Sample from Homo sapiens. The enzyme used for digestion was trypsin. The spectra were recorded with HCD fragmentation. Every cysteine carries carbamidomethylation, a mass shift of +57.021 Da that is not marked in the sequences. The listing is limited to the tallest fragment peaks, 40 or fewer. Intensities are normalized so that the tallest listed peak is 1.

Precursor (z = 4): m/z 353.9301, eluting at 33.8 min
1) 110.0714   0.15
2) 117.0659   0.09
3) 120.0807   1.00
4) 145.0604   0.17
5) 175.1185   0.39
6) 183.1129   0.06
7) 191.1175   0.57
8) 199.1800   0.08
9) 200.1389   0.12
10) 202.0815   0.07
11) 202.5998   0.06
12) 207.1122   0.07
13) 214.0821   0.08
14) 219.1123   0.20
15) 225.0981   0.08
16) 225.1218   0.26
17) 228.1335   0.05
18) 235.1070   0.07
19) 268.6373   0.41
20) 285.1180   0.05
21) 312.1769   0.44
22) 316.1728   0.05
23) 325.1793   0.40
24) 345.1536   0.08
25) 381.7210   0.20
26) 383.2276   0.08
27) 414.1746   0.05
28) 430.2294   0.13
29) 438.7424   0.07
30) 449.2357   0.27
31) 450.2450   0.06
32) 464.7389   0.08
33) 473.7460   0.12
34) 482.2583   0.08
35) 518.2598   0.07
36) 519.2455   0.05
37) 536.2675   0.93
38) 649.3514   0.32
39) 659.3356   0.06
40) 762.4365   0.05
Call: AFSGSSNLLSHHR [secure]
Mods: none
Formula: C60H93N21O19
Calculated monoisotopic mass: 1411.6957 Da
Error: -3.1 ppm
Intensity explained: 91%
Bond coverage: 9 of 12
Observed mass: 1411.691 Da
Explained peaks:
175.1185	y1
312.1769	y2
449.2357	y3
225.1218	y3++
536.2675	y4
268.6373	y4++
649.3514	y5
325.1793	y5++
762.4365	y6
381.7210	y6++
438.7424	y7++
482.2583	y8++
219.1123	b2
518.2598	y4-H2O
519.2455	y4-NH3
316.1728	y5-H2O++
430.2294	y7-NH3++
473.7460	y8-NH3++
345.1536	b4-H2O
191.1175	a2
117.0659	int. SG-CO
145.0604	int. SG
200.1389	int. NL-CO
202.0815	int. SN
207.1122	int. FS-CO
225.0981	int. SH
228.1335	int. NL
235.1070	int. FS
110.0714	Imm-H
120.0807	Imm-F